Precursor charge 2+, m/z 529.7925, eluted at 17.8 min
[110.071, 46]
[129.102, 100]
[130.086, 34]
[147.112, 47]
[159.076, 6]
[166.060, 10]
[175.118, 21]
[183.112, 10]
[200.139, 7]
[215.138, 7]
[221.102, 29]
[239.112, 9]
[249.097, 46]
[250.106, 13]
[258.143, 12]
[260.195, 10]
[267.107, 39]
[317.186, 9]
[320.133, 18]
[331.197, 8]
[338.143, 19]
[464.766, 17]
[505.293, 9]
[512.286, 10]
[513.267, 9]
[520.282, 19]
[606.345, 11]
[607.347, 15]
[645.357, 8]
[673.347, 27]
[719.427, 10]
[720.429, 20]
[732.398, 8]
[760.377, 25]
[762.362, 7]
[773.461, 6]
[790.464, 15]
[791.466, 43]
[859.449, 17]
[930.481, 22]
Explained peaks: 147.112 is y1; 260.195 is y2; 645.357 is y6; 760.377 is y7; 859.449 is y8; 930.481 is y9; 200.139 is b2; 129.102 is y1-H2O; 130.086 is y1-NH3; 183.112 is b2-NH3
Call: KAVN(deam)DVNGLK
Confidence: likely
Not ruled out: KAVNDVN(deam)GLK (long shot)
Same sequence; the site is what is uncertain.
Source protein: Probable rRNA-processing protein EBP2 (EBNA1BP2, Q99848); Protein positions: 45-54; Organism: Homo sapiens

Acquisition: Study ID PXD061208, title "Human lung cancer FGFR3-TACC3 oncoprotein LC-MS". The sample analysed here came from Homo sapiens. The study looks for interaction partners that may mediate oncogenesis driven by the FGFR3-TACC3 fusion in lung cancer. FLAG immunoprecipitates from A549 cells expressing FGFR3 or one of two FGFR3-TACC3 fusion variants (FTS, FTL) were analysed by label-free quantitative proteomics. Experimental condition: strain: A549; material: cell lysate immunoprecipitate; extract: anti-FLAG immunoprecipitation. Digestion enzyme: trypsin. Which instrument and fragmentation? Orbitrap Exploris 480 and HCD.